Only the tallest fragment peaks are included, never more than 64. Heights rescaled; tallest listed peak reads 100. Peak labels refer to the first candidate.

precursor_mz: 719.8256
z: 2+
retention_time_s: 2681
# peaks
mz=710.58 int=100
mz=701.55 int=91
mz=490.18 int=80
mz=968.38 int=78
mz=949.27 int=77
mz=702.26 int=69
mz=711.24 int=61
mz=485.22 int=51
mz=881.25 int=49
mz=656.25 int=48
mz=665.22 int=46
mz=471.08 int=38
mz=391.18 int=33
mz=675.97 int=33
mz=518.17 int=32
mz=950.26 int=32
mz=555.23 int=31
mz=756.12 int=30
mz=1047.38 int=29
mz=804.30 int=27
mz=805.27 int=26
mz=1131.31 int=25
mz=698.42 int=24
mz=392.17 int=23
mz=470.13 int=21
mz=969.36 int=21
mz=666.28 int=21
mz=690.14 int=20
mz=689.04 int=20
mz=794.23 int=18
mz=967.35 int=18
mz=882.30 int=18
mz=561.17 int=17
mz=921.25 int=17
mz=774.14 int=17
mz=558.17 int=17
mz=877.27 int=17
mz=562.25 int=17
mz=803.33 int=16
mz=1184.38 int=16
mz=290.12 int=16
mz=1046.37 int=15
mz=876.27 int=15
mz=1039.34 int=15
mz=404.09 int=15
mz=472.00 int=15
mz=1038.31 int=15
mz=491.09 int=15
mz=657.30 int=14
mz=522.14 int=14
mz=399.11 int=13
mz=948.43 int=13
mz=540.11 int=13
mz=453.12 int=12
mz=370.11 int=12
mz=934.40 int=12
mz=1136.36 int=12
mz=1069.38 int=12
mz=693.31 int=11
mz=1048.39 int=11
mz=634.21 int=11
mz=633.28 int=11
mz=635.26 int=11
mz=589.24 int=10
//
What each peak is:
precursor-18^2+	710.58
y8	968.38
y8^2+	485.22
y7	881.25
y5	665.22
b4	471.08
y4	518.17
b7-18	756.12
y8 isotope	969.36
y5 isotope	666.28
y6	794.23
y7 isotope	882.30
b8	921.25
b7	774.14
b5	558.17
y10	1184.38
y3	404.09
b4 isotope	472.00
b5-18	540.11
b4-18	453.12
b3	370.11
b10	1136.36
y9	1069.38
Assignment: (+26)-LDDTSSEFNTQR, strong
Error: -0.4 ppm; Explained intensity: 38%; Backbone bonds with an ion: 9 of 11; From protein: Succinate dehydrogenase flavoprotein subunit (sdhA, P0AC43)

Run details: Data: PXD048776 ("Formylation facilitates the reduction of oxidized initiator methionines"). The sample was sourced from Escherichia coli. Experimental condition: method: C18 nanoLC, Orbitrap Fusion Lumos, positive mode, DDA CID. The digestion used trypsin. Frag. method: CID. Low-resolution MS/MS; allow 0.5 m/z on fragment masses.